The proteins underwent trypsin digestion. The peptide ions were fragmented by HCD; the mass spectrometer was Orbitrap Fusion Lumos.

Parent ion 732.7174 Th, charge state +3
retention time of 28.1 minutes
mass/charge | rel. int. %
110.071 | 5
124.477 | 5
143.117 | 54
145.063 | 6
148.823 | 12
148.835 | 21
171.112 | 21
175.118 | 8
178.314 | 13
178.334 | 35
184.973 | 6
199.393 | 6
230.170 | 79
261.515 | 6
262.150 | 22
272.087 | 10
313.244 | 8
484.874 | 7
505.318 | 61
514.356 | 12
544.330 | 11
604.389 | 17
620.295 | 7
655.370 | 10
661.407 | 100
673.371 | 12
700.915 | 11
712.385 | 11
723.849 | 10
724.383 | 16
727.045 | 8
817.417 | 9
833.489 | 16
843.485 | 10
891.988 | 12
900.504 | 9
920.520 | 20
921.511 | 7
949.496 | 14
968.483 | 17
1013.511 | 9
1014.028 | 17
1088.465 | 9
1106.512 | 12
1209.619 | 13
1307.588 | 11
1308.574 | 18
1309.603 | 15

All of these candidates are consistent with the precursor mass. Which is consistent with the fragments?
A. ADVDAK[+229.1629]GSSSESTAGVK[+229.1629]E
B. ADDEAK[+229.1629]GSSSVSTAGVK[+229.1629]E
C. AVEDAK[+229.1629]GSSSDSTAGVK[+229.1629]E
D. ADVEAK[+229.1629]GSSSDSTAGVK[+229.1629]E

Answer: C
How many b and y ions match? 5 for A, 5 for B, 10 for C and 8 for D.

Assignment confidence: confident, 99%
Assignments:
- y4+, 661.407
- whole tag, 230.170
- y2+, 505.318
- a2+, 143.117
- b2+, 171.112
- y7+, 920.520
- y3+, 604.389
- y6+, 833.489
- y10+, 1209.619
- internal EDAK[+229.1629], 673.371
- internal GVK[+229.1629], 514.356
- internal DAK[+229.1629], 544.330
- b13-H2O++, 723.849
- b6+, 843.485
- b7+, 900.504
- y16++, 1013.511
- precursor-NH3+++, 727.045